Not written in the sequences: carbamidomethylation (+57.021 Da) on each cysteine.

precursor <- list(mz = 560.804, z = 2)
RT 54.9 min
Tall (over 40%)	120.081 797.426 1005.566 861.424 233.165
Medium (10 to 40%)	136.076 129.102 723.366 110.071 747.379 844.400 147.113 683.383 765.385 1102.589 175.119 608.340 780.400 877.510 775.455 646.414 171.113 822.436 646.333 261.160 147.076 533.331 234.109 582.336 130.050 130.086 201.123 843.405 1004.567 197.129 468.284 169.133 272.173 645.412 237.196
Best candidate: QGLVDGYAGLK - confident
Chemical formula: C50H81N13O16
Calculated monoisotopic mass: 1119.5924 Da
Backbone bonds with an ion: 4 of 10
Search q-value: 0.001
Measured neutral mass: 1119.593 Da
Order taken from the database: Q1-L3, G6-L10
Peak identities:
m/z 136.08: imm. Y
m/z 129.10: y1-18
m/z 723.37: y7
m/z 147.11: y1
m/z 608.34: y6
m/z 822.44: y8
m/z 130.09: y1-17
m/z 843.41: b9-18

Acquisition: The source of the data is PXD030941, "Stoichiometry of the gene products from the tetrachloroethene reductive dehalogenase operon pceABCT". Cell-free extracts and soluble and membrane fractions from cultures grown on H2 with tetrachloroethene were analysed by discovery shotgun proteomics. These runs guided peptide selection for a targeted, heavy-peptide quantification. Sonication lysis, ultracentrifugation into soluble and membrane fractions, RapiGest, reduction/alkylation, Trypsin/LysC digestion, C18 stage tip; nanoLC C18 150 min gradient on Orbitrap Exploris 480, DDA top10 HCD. Digestion of the proteins employed trypsin. MS instrument: Orbitrap Exploris 480.